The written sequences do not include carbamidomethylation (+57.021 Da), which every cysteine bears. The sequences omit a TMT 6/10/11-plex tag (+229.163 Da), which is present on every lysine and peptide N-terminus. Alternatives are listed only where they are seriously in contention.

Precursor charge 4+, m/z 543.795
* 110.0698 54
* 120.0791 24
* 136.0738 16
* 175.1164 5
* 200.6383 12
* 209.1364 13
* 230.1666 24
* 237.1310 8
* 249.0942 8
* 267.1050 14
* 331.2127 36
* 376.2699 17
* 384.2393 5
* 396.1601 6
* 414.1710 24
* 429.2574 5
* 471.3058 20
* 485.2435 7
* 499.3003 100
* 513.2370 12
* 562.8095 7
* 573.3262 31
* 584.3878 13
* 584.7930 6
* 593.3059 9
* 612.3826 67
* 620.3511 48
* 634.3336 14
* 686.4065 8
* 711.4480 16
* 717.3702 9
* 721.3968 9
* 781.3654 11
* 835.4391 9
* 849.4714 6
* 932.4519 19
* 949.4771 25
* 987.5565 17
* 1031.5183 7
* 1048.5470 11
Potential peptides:
1. TPALVFEHVNNTD[-18.0106]FK (prob. 80%)
2. TPALVFEHVNNT[-18.0106]DFK (prob. 5%)
The site of the modification is ambiguous.
Protein: Casein kinase II subunit alpha (Csnk2a1, Q60737)
Location: 108-122
Taxon: Mus musculus
Observed mass: 2171.151 Da
Assigned peaks for the first candidate:
* 110.0698 54 imm. H
* 120.0791 24 imm. F
* 136.0738 16 n/a
* 175.1164 5 n/a
* 200.6383 12 n/a
* 209.1364 13 int. HV-28
* 230.1666 24 tag ion
* 237.1310 8 int. HV
* 249.0942 8 int. EH-18
* 267.1050 14 int. EH
* 331.2127 36 b1
* 376.2699 17 y1
* 384.2393 5 n/a
* 396.1601 6 int. FEH-18
* 414.1710 24 int. FEH
* 429.2574 5 n/a
* 471.3058 20 a3
* 485.2435 7 n/a
* 499.3003 100 b3
* 513.2370 12 int. VFEH
* 562.8095 7 b8^2
* 573.3262 31 n/a
* 584.3878 13 a4
* 584.7930 6 y8-17^2
* 593.3059 9 y8^2
* 612.3826 67 b4
* 620.3511 48 y3
* 634.3336 14 n/a
* 686.4065 8 n/a
* 711.4480 16 b5
* 717.3702 9 n/a
* 721.3968 9 y4
* 781.3654 11 n/a
* 835.4391 9 y5
* 849.4714 6 n/a
* 932.4519 19 y6-17
* 949.4771 25 y6
* 987.5565 17 b7
* 1031.5183 7 y7-17
* 1048.5470 11 y7

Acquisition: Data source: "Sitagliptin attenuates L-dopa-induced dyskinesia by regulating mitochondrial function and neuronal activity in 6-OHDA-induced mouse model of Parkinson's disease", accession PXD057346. The sample derives from Mus musculus. Protease used: trypsin. Fragmentation by HCD; spectra measured on Orbitrap Exploris 240.